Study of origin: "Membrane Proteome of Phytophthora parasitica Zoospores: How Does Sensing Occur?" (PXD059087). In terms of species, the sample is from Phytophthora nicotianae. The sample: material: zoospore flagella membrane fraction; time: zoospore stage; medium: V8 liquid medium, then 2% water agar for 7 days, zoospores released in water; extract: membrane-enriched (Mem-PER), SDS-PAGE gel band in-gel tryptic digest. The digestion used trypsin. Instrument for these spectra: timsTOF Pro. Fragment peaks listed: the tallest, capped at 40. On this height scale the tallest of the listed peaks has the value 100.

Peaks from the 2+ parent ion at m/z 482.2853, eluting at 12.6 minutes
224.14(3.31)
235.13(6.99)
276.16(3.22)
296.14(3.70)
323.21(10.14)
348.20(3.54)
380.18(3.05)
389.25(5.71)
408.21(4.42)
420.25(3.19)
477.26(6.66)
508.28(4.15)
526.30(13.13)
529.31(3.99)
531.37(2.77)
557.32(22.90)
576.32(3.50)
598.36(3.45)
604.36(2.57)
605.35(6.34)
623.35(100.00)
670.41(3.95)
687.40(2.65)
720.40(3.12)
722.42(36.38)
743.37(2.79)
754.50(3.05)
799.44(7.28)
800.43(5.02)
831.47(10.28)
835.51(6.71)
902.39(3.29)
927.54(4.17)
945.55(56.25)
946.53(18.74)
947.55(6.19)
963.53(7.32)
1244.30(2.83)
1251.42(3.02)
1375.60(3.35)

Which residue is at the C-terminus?
Lysine, i.e. K.

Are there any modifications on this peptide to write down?
None to report.

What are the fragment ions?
{"y2 +EK": 276.16, "y3 +L": 389.25, "y4 +H": 526.30, "y5 +P": 623.35, "y6 +V": 722.42, "y7 +L": 835.51, "y5-H2O": 605.35, "b2-H2O": 224.14, "b3-H2O": 323.21, "b5-H2O": 557.32, "b6-H2O": 670.41, "b7-H2O": 799.44, "b7-NH3": 800.43, "internal-PHL": 348.20}

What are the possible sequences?
1. QLVPHLEK (secure)

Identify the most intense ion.
Assignment for m/z 623.35: y5, i.e. the last 5 residues (PHLEK), charge 1+.

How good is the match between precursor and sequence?
Error in ppm: +1.2 (calculated m/z 482.2847).